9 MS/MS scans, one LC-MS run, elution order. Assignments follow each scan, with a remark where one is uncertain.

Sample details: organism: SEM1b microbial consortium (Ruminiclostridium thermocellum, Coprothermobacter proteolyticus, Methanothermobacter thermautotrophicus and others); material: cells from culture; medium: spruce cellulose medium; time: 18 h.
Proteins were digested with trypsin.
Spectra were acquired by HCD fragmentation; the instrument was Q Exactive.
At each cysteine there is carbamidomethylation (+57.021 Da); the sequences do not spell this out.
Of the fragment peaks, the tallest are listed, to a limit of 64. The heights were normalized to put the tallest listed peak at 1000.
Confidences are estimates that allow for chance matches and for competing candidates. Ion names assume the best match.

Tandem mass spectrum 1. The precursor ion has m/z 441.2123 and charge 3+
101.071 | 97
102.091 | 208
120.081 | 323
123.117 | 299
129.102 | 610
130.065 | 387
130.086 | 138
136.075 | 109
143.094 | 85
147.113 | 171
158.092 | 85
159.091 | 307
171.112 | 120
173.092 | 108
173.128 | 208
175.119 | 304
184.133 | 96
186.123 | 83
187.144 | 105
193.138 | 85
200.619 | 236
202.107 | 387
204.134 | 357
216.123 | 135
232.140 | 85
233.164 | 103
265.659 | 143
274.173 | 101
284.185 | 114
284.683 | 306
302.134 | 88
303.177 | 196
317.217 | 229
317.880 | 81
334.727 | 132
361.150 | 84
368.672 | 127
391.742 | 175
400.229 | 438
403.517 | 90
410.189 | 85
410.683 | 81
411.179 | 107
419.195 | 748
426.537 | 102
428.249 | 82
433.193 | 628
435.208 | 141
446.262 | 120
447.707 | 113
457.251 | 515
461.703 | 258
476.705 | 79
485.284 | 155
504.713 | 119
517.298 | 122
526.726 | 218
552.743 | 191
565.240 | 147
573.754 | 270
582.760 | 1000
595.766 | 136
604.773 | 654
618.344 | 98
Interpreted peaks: [(175.119, "y1"), (232.140, "y2"), (303.177, "y3"), (400.229, "y4"), (200.619, "y4^2"), (457.251, "y5"), (361.150, "y7^2"), (410.683, "y8^2"), (526.726, "y10^2"), (604.773, "y12^2"), (403.517, "y12^3"), (171.112, "b2"), (158.092, "y1-17"), (595.766, "y12-18^2"), (435.208, "prec-18^3")]
Matches:
1. IGVTMVPEGPAGR with a calcium ion in place of two protons (+37.947 Da); the site is not settled - 0.90

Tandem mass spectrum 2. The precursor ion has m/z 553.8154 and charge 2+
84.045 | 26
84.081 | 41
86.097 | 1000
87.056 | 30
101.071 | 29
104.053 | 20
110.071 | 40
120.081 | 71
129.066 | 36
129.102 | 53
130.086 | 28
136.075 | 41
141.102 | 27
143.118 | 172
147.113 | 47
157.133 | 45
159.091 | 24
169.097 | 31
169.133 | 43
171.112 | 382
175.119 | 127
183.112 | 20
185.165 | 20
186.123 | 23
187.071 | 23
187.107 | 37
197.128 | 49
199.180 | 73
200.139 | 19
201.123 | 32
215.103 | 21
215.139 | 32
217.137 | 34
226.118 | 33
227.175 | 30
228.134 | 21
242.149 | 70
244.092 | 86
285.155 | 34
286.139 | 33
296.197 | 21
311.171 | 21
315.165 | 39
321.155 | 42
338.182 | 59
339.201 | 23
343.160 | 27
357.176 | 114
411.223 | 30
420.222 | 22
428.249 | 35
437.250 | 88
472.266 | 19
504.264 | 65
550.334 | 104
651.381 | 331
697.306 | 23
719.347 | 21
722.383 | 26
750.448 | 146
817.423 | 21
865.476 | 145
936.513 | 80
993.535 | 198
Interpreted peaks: [(175.119, "y1"), (338.182, "y2"), (437.250, "y3"), (550.334, "y4"), (651.381, "y5"), (750.448, "y6"), (865.476, "y7"), (936.513, "y8"), (993.535, "y9"), (171.112, "b2"), (242.149, "b3"), (357.176, "b4"), (321.155, "y2-17"), (420.222, "y3-17"), (143.118, "a2"), (101.071, "internal-GA-28"), (129.066, "internal-GA"), (183.112, "internal-VT-18"), (187.071, "internal-AN[+0.9840]"), (187.107, "internal-N[+0.9840]V-28"), (197.128, "internal-TI-18"), (201.123, "internal-VT"), (215.103, "internal-N[+0.9840]V"), (215.139, "internal-TI"), (244.092, "internal-GAN[+0.9840]"), (286.139, "internal-AN[+0.9840]V"), (343.160, "internal-GAN[+0.9840]V"), (86.097, "imm(L/I)"), (136.075, "imm(Y)")]
Matches:
1. LGAN[+0.9840]VTIVYR - 0.99
Modified residues: deamidation on N4; Precursor mass error: +2.8 ppm; Backbone bonds with an ion: 9 of 9; Order not fixed by the main ion series: none

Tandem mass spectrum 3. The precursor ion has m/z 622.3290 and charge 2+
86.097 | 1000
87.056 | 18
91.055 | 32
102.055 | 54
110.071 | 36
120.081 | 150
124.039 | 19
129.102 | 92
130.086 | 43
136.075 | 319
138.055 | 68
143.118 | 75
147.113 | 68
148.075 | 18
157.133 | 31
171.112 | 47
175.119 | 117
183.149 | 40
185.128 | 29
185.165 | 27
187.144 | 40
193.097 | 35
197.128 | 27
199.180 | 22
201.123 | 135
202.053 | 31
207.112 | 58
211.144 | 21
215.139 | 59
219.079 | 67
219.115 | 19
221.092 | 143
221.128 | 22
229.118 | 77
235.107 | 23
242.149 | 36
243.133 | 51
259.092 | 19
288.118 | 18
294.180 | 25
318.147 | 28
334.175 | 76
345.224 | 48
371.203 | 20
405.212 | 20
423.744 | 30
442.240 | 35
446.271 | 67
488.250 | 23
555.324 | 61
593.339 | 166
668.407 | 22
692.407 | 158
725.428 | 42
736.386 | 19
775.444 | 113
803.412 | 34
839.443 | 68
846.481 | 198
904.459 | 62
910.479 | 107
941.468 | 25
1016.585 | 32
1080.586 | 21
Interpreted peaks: [(345.224, "y3"), (446.271, "y4"), (593.339, "y5"), (692.407, "y6"), (839.443, "y7"), (910.479, "y8"), (1080.586, "y10"), (221.092, "b2"), (334.175, "b3"), (405.212, "b4"), (775.444, "y7-64"), (846.481, "y8-64"), (1016.585, "y10-64"), (488.250, "b5-64"), (193.097, "a2"), (143.118, "internal-GI-28"), (157.133, "internal-IA-28"), (171.112, "internal-GI"), (185.128, "internal-IA"), (219.079, "internal-AM[+15.9949]"), (242.149, "internal-GIA"), (318.147, "internal-AM[+15.9949]V"), (86.097, "imm(L/I)"), (120.081, "imm(F)"), (136.075, "imm(Y)")]
Matches:
1. YGIAM[+15.9949]VFTGVR[+14.0157] - 0.35

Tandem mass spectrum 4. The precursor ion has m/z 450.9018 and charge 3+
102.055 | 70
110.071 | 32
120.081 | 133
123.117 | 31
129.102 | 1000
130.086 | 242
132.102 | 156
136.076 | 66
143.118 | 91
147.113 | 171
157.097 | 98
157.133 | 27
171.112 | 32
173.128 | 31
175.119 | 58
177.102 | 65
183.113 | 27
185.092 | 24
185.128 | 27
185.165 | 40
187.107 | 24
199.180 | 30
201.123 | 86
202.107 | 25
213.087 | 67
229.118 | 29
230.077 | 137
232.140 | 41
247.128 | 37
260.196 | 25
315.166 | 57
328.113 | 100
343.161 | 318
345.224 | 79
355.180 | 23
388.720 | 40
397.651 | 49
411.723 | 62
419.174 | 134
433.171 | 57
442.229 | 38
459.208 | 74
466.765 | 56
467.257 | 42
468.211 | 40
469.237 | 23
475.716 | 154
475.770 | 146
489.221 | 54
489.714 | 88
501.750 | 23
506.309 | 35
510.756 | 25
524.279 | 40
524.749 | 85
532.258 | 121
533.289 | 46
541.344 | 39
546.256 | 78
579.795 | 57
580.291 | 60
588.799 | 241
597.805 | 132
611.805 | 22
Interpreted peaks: [(147.113, "y1"), (260.196, "y2"), (533.289, "y10^2"), (597.805, "y11^2"), (157.097, "b2"), (130.086, "y1-17"), (524.279, "y10-18^2"), (588.799, "y11-18^2"), (129.102, "a2"), (102.055, "imm(E)")]
Matches:
1. GVEDGIANAILIK plus a calcium ion in place of two protons (+37.947 Da), site not determined - 0.30

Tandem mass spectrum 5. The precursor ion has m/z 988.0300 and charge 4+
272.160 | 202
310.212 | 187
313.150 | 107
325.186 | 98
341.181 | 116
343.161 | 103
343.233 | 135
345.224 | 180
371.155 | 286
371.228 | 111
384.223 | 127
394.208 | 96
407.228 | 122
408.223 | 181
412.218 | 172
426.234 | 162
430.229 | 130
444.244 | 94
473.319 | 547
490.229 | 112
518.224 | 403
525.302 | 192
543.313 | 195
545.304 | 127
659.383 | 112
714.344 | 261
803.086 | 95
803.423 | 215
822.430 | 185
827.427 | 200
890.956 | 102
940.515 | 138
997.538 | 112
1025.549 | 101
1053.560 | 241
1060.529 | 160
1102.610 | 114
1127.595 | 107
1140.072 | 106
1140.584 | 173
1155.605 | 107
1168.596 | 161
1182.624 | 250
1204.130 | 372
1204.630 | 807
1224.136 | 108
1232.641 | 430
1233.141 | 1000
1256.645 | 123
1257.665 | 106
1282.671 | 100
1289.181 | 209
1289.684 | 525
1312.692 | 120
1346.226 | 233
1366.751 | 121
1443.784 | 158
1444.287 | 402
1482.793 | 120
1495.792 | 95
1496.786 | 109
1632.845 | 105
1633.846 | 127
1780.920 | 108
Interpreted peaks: [(473.319, "y4"), (659.383, "y6"), (1182.624, "y11"), (1366.751, "y13"), (1495.792, "y14"), (1632.845, "y15"), (1053.560, "y20^2"), (1155.605, "y22^2"), (1204.130, "y23^2"), (803.086, "y23^3"), (1232.641, "y24^2"), (1289.181, "y25^2"), (1443.784, "y28^2"), (272.160, "b3"), (371.228, "b4"), (543.313, "b6"), (1060.529, "b11"), (1256.645, "b13"), (1224.136, "y24-17^2"), (525.302, "b6-18"), (343.233, "a4"), (310.212, "internal-PVI"), (313.150, "internal-APSG"), (325.186, "internal-LGPG"), (371.155, "internal-PSGE"), (518.224, "internal-PSGEF"), (803.423, "y23^3+i"), (1204.630, "y23^2+i"), (1233.141, "y24^2+i"), (1289.684, "y25^2+i"), (1444.287, "y28^2+i"), (1496.786, "y14+i"), (1633.846, "y15+i")]
Matches:
1. LSAVTAPSGEFPVILGPGFGGVIFHEAIGHSLEADGIRK with an M+3 precursor - 0.90
Modified residues: none; Backbone bonds with an ion: 16 of 38; Order not fixed by the main ion series: L1-A3, T5-A6, P7-F11, P12-V13, G18-F19, G20-F24, A27-I28, G29-E33, A34-D35, G36-K39

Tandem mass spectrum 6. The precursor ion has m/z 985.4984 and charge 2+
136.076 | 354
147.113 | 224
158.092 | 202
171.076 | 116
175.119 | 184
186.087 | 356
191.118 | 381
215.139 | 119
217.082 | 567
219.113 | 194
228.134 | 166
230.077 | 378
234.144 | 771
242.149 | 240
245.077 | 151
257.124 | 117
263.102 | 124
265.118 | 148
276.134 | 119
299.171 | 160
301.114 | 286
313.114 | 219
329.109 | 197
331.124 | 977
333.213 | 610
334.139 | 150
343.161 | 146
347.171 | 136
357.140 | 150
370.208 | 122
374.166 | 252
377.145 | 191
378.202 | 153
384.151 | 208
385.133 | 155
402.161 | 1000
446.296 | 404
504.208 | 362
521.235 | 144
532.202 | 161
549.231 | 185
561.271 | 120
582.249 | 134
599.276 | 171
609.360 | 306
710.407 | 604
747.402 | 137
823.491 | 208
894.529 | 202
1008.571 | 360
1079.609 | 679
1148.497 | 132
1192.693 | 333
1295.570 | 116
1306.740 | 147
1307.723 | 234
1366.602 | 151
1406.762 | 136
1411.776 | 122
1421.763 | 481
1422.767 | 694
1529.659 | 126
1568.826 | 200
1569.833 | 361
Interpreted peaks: [(147.113, "y1"), (234.144, "y2"), (333.213, "y3"), (446.296, "y4"), (609.360, "y5"), (710.407, "y6"), (823.491, "y7"), (894.529, "y8"), (1008.571, "y9"), (1079.609, "y10"), (1192.693, "y11"), (1306.740, "y12"), (1421.763, "y13"), (1568.826, "y14"), (217.082, "b2"), (331.124, "b3"), (402.161, "b4"), (549.231, "b5"), (313.114, "b3-18"), (384.151, "b4-18"), (385.133, "b4-17"), (532.202, "b5-17"), (374.166, "a4"), (521.235, "a5"), (158.092, "internal-NA-28"), (186.087, "internal-NA"), (191.118, "internal-AF-28"), (215.139, "internal-IT"), (219.113, "internal-AF"), (228.134, "internal-NI"), (230.077, "internal-DN"), (257.124, "internal-ANA"), (263.102, "internal-FN[+0.9840]"), (265.118, "internal-TY"), (299.171, "internal-NIA"), (301.114, "internal-DNA"), (334.139, "internal-AFN[+0.9840]"), (343.161, "internal-N[+0.9840]NI"), (370.208, "internal-IANA"), (377.145, "internal-FN[+0.9840]N"), (378.202, "internal-ITY"), (136.076, "imm(Y)"), (1422.767, "y13+i"), (1569.833, "y14+i")]
Matches:
1. TDNAFN[+0.9840]NIANAITYIVSK - 0.55
2. TDNAFNN[+0.9840]IANAITYIVSK - 0.45

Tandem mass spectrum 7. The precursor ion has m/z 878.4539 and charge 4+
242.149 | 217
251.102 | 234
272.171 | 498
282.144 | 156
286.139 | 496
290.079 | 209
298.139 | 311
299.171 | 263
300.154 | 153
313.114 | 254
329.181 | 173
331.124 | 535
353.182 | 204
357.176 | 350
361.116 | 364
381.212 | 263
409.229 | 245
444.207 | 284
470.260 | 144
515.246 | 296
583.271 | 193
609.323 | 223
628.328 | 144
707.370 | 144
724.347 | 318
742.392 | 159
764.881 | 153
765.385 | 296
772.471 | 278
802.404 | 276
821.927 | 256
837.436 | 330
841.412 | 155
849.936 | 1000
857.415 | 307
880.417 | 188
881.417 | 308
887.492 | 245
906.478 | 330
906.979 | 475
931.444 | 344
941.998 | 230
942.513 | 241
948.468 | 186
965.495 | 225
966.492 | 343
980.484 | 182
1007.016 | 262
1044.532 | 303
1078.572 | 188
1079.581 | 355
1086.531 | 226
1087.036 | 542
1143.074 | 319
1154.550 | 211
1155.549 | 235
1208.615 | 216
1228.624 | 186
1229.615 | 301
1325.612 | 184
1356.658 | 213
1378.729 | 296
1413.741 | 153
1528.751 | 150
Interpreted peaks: [(272.171, "y2"), (409.229, "y3"), (802.404, "y7"), (931.444, "y8"), (1044.532, "y9"), (1229.615, "y11"), (1413.741, "y13"), (707.370, "y13^2"), (1528.751, "y14"), (764.881, "y14^2"), (849.936, "y16^2"), (906.478, "y17^2"), (941.998, "y18^2"), (1086.531, "y20^2"), (1143.074, "y21^2"), (331.124, "b3"), (444.207, "b4"), (515.246, "b5"), (628.328, "b6"), (313.114, "b3-18"), (1208.615, "b12-17"), (242.149, "internal-ALG"), (286.139, "internal-GID"), (299.171, "internal-NIA"), (300.154, "internal-IDA"), (329.181, "internal-TNI"), (357.176, "internal-NEL"), (361.116, "internal-CEA"), (765.385, "y14^2+i"), (906.979, "y17^2+i"), (1087.036, "y20^2+i")]
Matches:
1. DTNIALANELAVICEALGIDAINAIEAANHHPR with an M+1 precursor - 0.95
Modified residues: only the fixed ones; Backbone bonds with an ion: 17 of 32; Order not fixed by the main ion series: D1-N3, A7-V12, C14-E15, G18-I19, A21-I22, N23-A24, A27-H30, P32-R33

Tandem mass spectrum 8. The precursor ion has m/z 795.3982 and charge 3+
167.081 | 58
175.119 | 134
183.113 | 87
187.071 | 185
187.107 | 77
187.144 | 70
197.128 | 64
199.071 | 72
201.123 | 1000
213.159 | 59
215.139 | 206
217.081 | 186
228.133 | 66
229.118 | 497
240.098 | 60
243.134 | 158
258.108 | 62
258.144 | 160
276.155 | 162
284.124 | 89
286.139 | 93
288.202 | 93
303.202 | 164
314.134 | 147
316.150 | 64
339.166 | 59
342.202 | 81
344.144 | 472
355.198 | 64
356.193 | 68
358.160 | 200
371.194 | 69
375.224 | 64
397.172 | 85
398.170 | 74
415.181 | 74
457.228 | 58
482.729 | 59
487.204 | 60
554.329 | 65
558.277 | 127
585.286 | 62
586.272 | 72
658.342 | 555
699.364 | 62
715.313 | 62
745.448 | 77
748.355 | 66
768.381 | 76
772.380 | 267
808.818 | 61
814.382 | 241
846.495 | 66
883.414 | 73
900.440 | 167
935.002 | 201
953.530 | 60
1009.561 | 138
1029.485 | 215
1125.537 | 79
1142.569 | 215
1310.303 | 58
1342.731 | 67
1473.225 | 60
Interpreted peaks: [(276.155, "y2"), (375.224, "y3"), (658.342, "y6"), (772.380, "y7"), (900.440, "y8"), (1029.485, "y9"), (1142.569, "y10"), (229.118, "b2"), (344.144, "b3"), (457.228, "b4"), (586.272, "b5"), (715.313, "b6"), (814.382, "b7"), (258.144, "y2-18"), (883.414, "y8-17"), (1125.537, "b10-18"), (201.123, "a2"), (316.150, "a3"), (558.277, "a5"), (187.071, "internal-DA"), (199.071, "internal-SE-18"), (213.159, "internal-VI"), (215.139, "internal-LE-28"), (217.081, "internal-SE"), (240.098, "internal-EQ-18"), (243.134, "internal-LE"), (258.108, "internal-EQ"), (284.124, "internal-PDA"), (286.139, "internal-DAV"), (342.202, "internal-LDL"), (358.160, "internal-DLE"), (371.194, "internal-LEQ"), (415.181, "internal-DAVE"), (487.204, "internal-DLEQ[+0.9840]")]
Matches:
1. DLDLEQ[+0.9840]VISEVLEQNPDAVEK - 0.90
Modified residues: deamidation on Q6; Precursor mass error: +3.6 ppm; Backbone bonds with an ion: 13 of 20; Order not fixed by the main ion series: D1-L2, I8-V11, P16-A18, E20-K21

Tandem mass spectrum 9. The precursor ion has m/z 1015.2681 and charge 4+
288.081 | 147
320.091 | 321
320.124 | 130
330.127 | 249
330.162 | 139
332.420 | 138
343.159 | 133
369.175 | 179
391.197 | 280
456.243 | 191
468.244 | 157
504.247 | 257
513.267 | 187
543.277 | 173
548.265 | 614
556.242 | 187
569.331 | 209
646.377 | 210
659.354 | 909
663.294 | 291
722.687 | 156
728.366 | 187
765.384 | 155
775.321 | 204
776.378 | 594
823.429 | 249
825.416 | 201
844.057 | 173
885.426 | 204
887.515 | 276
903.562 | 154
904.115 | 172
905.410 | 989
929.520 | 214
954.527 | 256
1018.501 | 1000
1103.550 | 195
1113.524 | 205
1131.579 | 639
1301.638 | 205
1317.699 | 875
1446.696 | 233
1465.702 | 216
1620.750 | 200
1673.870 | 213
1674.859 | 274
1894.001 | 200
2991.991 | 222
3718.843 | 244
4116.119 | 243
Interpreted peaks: [(548.265, "y5"), (663.294, "y6"), (776.378, "y7"), (905.410, "y8"), (1018.501, "y9"), (1131.579, "y10"), (330.127, "internal-AEE"), (343.159, "internal-N[+0.9840]NI"), (456.243, "internal-N[+0.9840]NII")]
Matches:
1. AVDNVN[+0.9840]NIIAEEIIGMDVFDQVGIDKLLIELDGTENK - 0.20
2. AVDN[+0.9840]VNNIIAEEIIGMDVFDQVGIDKLLIELDGTENK - 0.20
3. AVDNVNN[+0.9840]IIAEEIIGMDVFDQVGIDKLLIELDGTENK - 0.15